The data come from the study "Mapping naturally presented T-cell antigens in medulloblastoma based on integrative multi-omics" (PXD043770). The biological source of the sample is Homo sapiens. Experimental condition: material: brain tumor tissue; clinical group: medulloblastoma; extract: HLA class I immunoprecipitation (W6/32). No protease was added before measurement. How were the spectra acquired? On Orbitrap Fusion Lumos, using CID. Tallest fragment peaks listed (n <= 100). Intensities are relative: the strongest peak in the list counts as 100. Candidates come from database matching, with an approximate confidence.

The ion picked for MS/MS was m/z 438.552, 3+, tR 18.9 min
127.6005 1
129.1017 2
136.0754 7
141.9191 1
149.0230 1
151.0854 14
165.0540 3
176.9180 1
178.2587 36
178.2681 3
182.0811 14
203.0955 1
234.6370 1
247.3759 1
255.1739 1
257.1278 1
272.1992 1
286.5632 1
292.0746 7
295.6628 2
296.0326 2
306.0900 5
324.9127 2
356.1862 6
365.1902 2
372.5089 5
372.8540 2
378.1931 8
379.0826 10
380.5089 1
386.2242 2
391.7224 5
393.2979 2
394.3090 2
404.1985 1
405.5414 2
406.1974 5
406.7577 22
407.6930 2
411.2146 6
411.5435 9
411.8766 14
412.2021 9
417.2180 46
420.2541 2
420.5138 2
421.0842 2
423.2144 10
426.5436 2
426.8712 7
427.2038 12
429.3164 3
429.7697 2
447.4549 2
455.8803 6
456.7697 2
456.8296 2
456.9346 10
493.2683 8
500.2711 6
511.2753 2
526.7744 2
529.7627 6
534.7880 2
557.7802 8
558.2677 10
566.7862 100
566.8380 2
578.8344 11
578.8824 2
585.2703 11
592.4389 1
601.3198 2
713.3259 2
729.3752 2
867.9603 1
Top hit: KEIETQKQM[+15.9949]Y (confidence 0.99)
Modifications: oxidation on M9 | Elemental formula: C56H92N14O20S | Backbone bonds with an ion: 5 of 9 | Species: Homo sapiens | Order taken from the database: K1-E4, K7-Q8
Marked peaks:
182.08: y1
585.27: y4
713.33: y5
407.69: y6 2+
500.27: b4
601.32: b5
729.38: b6
365.19: b6 2+
493.27: b8 2+
566.79: b9 2+
356.19: b6-H2O 2+
557.78: b9-H2O 2+
558.27: b9-NH3 2+
417.22: p-CH4SO 3+
404.20: internal-KQM[+15.9949]
136.08: imm. Y